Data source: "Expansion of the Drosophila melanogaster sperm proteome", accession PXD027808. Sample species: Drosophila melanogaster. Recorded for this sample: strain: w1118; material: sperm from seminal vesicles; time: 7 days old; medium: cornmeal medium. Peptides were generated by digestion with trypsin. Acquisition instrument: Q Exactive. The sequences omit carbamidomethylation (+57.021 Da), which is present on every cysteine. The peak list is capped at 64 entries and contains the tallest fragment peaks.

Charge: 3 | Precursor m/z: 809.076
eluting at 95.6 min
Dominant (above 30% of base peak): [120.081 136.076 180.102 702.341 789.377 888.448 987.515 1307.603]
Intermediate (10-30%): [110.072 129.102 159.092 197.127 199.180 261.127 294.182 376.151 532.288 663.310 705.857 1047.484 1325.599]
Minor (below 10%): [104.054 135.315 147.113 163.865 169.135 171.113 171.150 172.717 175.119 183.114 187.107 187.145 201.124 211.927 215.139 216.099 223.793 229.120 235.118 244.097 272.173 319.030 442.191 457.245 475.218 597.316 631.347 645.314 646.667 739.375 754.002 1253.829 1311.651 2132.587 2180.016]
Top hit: LM[+15.9949]DWSPHLLDTIVVSGSTYFK (very strong, 99%)
Mods: oxidation on M2
Intensity explained: 70%
Cleavages seen: 12 of 20
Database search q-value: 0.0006
Taxon: Drosophila melanogaster
Peaks accounted for: 104.054 -> imm(M) | 110.072 -> imm(H) | 120.081 -> imm(F) | 129.102 -> y1-H2O | 136.076 -> imm(Y) | 147.113 -> y1 | 159.092 -> imm(W) | 187.107 -> int(VS) | 187.145 -> int(TI-CO) | 197.127 -> b2-CH4SO | 201.124 -> int(LD-CO) | 215.139 -> int(TI) | 229.120 -> int(LD) | 235.118 -> int(PH) | 261.127 -> b2 | 294.182 -> y2 | 376.151 -> b3 | 442.191 -> b7++ | 457.245 -> y3 | 645.314 -> y5 | 663.310 -> b11++ | 702.341 -> y6 | 789.377 -> y7 | 888.448 -> y8 | 987.515 -> y9 | 1307.603 -> b11-H2O | 1325.599 -> b11